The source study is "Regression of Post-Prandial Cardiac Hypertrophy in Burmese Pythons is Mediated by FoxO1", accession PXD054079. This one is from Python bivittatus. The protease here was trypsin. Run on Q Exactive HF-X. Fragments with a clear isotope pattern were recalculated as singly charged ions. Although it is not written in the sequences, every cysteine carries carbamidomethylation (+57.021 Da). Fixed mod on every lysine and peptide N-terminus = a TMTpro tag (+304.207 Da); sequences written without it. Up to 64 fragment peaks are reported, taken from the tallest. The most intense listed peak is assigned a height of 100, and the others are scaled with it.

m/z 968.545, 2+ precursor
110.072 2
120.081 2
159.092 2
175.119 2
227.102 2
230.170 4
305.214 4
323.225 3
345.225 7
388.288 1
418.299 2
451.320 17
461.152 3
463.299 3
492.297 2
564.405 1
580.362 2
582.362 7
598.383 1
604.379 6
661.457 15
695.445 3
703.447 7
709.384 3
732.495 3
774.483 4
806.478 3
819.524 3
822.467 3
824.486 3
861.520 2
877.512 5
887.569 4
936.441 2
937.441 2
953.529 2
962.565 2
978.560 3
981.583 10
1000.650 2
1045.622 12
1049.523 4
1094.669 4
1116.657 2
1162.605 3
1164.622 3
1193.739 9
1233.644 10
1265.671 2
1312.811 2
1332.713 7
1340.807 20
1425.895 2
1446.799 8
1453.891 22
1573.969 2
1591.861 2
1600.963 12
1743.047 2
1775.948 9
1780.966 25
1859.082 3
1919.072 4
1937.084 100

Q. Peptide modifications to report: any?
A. No.

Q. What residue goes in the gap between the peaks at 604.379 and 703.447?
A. Here the gap is 99.068, a match for valine (V) with its residue mass of 99.068.

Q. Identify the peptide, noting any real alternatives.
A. WLVALLSSQSSDLGR
Estimated confidence: 99%

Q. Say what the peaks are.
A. 175.119: y1 | 345.225: y3 | 936.441: y9 | 1049.523: y10 | 1162.605: y11 | 1233.644: y12 | 1332.713: y13 | 604.379: b2 | 703.447: b3 | 774.483: b4 | 887.569: b5 | 1000.650: b6 | 1591.861: b12 | 463.299: a1 | 159.092: imm. W | 305.214: tag ion | 937.441: y9+i

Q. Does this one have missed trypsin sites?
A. No missed sites.

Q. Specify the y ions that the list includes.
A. y1, y3, y9, y10, y11, y12 and y13.

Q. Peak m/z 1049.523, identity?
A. The annotation at m/z 1049.523 is y10, which stands for the last 10 residues (LSSQSSDLGR), charge 1+.

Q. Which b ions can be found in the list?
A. b2, b3, b4, b5, b6 and b12.